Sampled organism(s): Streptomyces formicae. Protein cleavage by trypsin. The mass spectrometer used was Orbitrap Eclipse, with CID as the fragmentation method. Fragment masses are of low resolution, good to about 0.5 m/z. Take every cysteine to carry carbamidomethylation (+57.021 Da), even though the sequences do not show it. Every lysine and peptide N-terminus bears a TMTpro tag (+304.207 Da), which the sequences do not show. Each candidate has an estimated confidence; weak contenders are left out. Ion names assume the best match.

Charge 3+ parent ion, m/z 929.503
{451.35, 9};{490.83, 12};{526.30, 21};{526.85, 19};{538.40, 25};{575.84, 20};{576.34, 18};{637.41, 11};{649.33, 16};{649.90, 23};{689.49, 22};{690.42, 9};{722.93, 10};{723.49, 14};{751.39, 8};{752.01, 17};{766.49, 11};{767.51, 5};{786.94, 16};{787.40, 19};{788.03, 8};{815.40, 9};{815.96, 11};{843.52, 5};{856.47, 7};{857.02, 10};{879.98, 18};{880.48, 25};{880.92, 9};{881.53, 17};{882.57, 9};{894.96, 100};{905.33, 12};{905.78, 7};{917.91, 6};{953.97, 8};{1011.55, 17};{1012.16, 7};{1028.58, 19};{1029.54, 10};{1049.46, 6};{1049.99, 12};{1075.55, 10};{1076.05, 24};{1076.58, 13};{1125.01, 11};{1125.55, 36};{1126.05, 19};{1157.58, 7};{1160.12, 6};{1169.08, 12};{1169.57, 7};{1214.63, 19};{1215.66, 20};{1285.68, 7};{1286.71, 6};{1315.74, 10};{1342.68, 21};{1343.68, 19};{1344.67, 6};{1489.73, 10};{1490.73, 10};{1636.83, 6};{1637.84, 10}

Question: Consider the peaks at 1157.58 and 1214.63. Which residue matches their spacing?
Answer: Peak-to-peak difference 57.05; matches glycine (G), residue mass 57.02.

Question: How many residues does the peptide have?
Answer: A total of 21 residues.

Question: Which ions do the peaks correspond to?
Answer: y1 +K 451.35, y2 +S 538.40, y3 +V 637.41, y4 +E 766.49, y5 +D 881.53, y6 +F 1028.58, y7 +E 1157.58, y8 +G 1214.63, y9 +A 1285.68, y10 +G 1342.68, y11 +F 1489.73, y12 +F 1636.83, y17^2 1049.99, b4 689.49, b6 +PG 843.52, b7^2 +H 490.83, b8^2 +A 526.30, b9^2 +V 575.84, b10^2 +F 649.33, b11^2 +F 722.93, b12^2 +G 751.39, b13^2 +A 787.40, b14^2 +G 815.96, b15^2 +E 879.98, b16^2 +F 953.97, b18^2 +DE 1075.55, b19^2 +V 1125.55, b20^2 +S 1169.08, y14-H2O^2 894.96, b4 M+1 690.42, y4 M+1 767.51, y5 M+1 882.57, y6 M+1 1029.54, y9 M+1 1286.71, y10 M+1 1343.68, y11 M+1 1490.73

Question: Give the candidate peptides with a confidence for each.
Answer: LSLAPGHAVFFGAGEFDEVSK (confidence 0.99)